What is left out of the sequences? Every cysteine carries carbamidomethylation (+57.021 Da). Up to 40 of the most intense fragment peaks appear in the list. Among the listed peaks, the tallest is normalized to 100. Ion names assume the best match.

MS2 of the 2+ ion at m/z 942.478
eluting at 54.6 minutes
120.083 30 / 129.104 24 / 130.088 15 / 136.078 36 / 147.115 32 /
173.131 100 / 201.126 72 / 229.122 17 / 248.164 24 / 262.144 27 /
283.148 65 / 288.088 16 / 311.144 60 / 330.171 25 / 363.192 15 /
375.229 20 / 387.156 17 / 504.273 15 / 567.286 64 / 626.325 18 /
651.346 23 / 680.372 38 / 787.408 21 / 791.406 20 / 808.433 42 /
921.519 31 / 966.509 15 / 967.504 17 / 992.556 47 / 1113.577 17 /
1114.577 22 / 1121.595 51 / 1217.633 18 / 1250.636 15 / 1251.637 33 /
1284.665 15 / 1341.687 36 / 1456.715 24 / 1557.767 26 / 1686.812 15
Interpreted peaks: 283.148 (a2), 311.144 (b2), 136.078 (immonium Y), 147.115 (y1), 120.083 (immonium F), 262.144 (y2), 129.104 (y1-H2O), 651.346 (y5), 787.408 (y13++), 375.229 (y3), 1217.633 (y10), 130.088 (y1-NH3), 504.273 (y4)
Ranking:
1) YFLDQTTNHIFELDK | 99%
Bond coverage: 7 of 14
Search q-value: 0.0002
Taxon: Brochothrix thermosphacta
Observed mass: 1882.941 Da

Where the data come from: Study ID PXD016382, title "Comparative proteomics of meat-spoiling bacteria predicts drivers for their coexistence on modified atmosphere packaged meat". Sample conditions: material: bacterial cells; medium: meat simulation medium; time: exponential growth phase. Protein cleavage by trypsin. MS2 spectra: HCD, acquired on Q Exactive HF-X.